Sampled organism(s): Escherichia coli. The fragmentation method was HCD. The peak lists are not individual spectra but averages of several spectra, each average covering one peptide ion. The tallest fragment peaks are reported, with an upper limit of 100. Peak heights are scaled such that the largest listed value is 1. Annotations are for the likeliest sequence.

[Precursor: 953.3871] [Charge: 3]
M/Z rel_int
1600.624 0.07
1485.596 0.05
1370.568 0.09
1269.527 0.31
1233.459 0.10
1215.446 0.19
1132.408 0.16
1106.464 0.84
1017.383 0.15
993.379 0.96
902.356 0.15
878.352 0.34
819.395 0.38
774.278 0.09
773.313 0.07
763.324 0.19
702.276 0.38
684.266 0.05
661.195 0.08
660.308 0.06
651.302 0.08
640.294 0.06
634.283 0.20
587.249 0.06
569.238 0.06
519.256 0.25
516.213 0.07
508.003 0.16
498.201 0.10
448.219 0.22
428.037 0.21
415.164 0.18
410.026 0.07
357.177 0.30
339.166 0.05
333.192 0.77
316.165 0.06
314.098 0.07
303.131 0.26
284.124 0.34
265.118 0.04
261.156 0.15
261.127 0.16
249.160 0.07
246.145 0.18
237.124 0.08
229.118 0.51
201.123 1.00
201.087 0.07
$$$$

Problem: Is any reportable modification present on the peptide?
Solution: None to report.

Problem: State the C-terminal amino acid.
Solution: K, lysine.

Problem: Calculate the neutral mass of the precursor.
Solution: 2857.139 Da, i.e. (m/z − 1.00728) × 3.

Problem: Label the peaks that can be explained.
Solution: 333.192 is y(2)+, 448.219 is y(3)+, 519.256 is y(4)+, 634.283 is y(5)+, 763.324 is y(6)+, 878.352 is y(7)+, 993.379 is y(8)+, 1106.464 is y(9)+, 1269.527 is y(10)+, 1370.568 is y(11)+, 1485.596 is y(12)+, 1600.624 is y(13)+, 229.118 is b(2)+, 357.177 is b(3)+, 640.294 is b(6)+, 316.165 is y(2)-NH3+, 339.166 is b(3)-H2O+, 201.123 is a(2)+, 201.087 is internal-AE, 237.124 is internal-TY-CO, 265.118 is internal-TY, 284.124 is internal-PGE, 415.164 is internal-PGEM, 516.213 is internal-PGEMT, 587.249 is internal-PGEMTA

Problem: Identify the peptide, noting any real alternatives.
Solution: DLQPGEMTADAEDDTYLDDEDADWK - 99%

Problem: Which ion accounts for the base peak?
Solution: The peak at m/z 201.123 belongs to a(2)+, i.e. the first 2 residues (DL), charge 1+, minus CO.

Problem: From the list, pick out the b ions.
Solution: b2, b3 and b6.